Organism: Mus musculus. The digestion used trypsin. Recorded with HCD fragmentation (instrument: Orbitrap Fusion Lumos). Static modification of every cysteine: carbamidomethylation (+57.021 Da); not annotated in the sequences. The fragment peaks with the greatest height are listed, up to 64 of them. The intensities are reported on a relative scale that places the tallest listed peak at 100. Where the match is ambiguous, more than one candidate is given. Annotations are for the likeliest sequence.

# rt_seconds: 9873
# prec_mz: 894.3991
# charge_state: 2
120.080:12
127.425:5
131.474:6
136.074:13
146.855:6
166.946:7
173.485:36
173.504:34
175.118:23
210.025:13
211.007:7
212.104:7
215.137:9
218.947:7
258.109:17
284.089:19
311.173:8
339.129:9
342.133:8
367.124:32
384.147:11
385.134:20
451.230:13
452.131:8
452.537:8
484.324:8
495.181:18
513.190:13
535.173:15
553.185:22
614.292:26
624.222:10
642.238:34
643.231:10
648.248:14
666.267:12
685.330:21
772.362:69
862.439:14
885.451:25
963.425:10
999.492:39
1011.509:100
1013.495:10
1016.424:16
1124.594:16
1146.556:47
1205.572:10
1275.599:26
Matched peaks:
m/z 175.12: y1 +R
m/z 451.23: y3 +FE
m/z 614.29: y4 +Y
m/z 685.33: y5 +A
m/z 772.36: y6 +S
m/z 885.45: y7 +L
m/z 999.49: y8 +N
m/z 1146.56: y9 +F
m/z 1275.60: y10 +E
m/z 284.09: b3 +AN(-nh3)D
m/z 385.13: b4 +T
m/z 513.19: b5 +Q
m/z 642.24: b6 +E
m/z 1016.42: b9 +FNL
m/z 367.12: b4-H2O
m/z 495.18: b5-H2O
m/z 624.22: b6-H2O
m/z 258.11: int QE
m/z 120.08: imm F
m/z 136.07: imm Y
Possible identities:
- AN(-nh3)DTQEFNLSAYFER - 0.70
Observed mass: 1786.784 Da